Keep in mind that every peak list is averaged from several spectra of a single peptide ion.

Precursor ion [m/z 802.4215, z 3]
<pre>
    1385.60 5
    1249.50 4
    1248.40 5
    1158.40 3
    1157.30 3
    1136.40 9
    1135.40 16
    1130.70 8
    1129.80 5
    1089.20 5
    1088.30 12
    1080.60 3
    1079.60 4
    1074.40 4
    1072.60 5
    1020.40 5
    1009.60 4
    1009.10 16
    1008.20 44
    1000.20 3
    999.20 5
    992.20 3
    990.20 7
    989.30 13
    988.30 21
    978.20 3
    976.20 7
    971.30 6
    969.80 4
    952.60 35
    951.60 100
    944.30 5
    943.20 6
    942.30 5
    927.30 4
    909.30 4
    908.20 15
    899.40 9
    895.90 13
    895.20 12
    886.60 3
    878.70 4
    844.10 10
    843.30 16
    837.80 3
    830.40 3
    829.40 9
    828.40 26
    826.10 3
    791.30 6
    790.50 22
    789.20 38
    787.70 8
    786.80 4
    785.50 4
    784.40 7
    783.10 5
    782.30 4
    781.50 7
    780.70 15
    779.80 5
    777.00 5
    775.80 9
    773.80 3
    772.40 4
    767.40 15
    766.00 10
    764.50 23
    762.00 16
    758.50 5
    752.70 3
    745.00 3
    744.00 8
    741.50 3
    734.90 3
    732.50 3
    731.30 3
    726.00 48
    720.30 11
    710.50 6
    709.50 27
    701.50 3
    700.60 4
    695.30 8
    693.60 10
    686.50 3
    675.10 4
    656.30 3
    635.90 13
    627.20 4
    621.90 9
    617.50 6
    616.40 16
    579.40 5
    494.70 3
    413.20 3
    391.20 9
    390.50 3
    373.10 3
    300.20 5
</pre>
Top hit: EPYLFVTHFNSLEVIEIQAR, 95%
Modified residues: none | Elemental formula: C112H169N27O32 | Matched intensity: 12% | Order taken from the database: E1-F5, V6-N10, S11-E13, V14-I15, E16-R20
Ion assignments: 616.40 = y5, 828.40 = y7, 579.40 = y10 2+, 878.70 = y15 2+, 789.20 = b13 2+, 895.90 = b15 2+, 617.50 = y5 isotope, 829.40 = y7 isotope

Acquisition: The material is from Rattus norvegicus. Ions fragmented via CID. Low-resolution MS/MS; allow 0.5 m/z on fragment masses.